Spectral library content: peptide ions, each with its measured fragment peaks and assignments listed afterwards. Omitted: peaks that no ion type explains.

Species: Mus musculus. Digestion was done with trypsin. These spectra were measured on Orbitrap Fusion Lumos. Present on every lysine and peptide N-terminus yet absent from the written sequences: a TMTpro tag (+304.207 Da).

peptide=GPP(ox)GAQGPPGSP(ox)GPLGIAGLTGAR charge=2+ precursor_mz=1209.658
-----
175.119/14 y1
268.129/7 int(PP(ox)G)
303.177/10 y3
305.214/21 intact tag
334.241/8 a1
339.166/8 int(PP(ox)GA)
362.235/95 b1
404.224/13 y4
438.234/8 int(P(ox)GPLG)
459.290/6 b2
467.225/15 int(PP(ox)GAQ)
524.245/8 int(PP(ox)GAQG)
551.317/7 int(P(ox)GPLGI)
574.329/24 y6
629.356/26 b4
645.366/31 y7
672.399/20 a5
700.393/39 b5
758.453/8 y8
800.457/12 a6
815.472/18 y9
828.453/54 b6
857.481/5 a7
885.473/60 b7
980.513/7 y22^2
982.523/12 b8
1020.531/9 y23-17^2
1025.607/13 y11
1082.631/10 y12
1136.598/8 b10
1177.660/5 y13-18
1195.673/100 y13
1200.655/9 p-18^2
1201.148/20 p-17^2
1205.615/7 b11-18
1223.633/27 b11
1282.710/19 y14
1339.730/13 y15
1436.782/39 y16
1516.809/8 y17-17
1533.835/90 y17
1573.829/6 y18-17
1590.859/77 y18
1700.891/5 y19-18
1701.896/11 y19-17
1718.917/21 y19
1789.953/10 y20
1846.981/8 y21
1960.023/17 y22
2057.075/77 y23
-----
Match confidence: 0.90

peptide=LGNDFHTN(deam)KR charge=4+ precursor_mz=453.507
-----
110.071/74 Imm-H
111.073/6 Imm-H 13C
112.087/3 Imm-R-17
120.081/66 Imm-F
158.092/6 y1-17
172.072/6 int(GN)
175.119/25 y1
239.114/5 int(HT)
257.139/4 int(FH-28)
285.134/16 int(FH)
287.098/3 int(GND)
336.130/3 int(HTN(deam)-18)
354.140/8 int(HTN(deam))
390.303/19 a1
418.298/53 b1
475.319/40 b2
561.368/4 a3
589.362/23 b3
607.420/100 y2
660.336/3 y8-17^2
687.362/4 b4-17
704.389/61 b4
722.448/8 y3
823.463/7 a5
823.496/22 y4
851.454/13 b5
942.544/10 y5-18
960.554/48 y5
1107.622/20 y6
1222.647/4 y7
1393.713/7 y9
-----
Match confidence: 0.99

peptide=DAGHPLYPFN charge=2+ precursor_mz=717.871
-----
110.071/17 Imm-H
120.081/6 Imm-F
136.075/4 Imm-Y
183.149/21 int(PL-28)
211.144/20 int(PL)
217.133/44 int(PF-28)
233.128/6 int(YP-28)
235.118/2 int(HP)
245.128/39 int(PF)
261.123/6 int(YP)
263.102/5 y2-17
266.124/2 int(AGH)
280.129/20 y2
305.214/3 intact tag
348.202/3 int(HPL)
360.155/8 y3-17
374.207/7 int(PLY)
377.181/48 y3
408.191/3 int(YPF)
420.240/17 b1
463.282/2 a2
471.260/2 int(PLYP)
491.277/10 b2
520.307/1 a3
523.218/3 y4-17
540.244/13 y4
548.298/55 b3
657.362/86 a4
667.346/2 b4-18
685.358/100 b4
750.382/2 y6
782.409/38 b5
867.499/64 a6
895.494/56 b6
1030.561/24 a7
1058.555/18 b7
-----
Match confidence: 0.99

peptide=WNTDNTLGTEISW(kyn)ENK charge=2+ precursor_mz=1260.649
-----
305.214/100 intact tag
451.319/68 y1
463.300/20 a1
491.294/42 b1
565.363/51 y2
605.341/22 b2
694.405/16 y3
706.383/13 b3
821.411/54 b4
867.456/17 y4-17
884.474/16 y4
935.455/33 b5
971.511/37 y5
1084.602/13 y6
1149.588/16 b7
-----
Match confidence: 0.90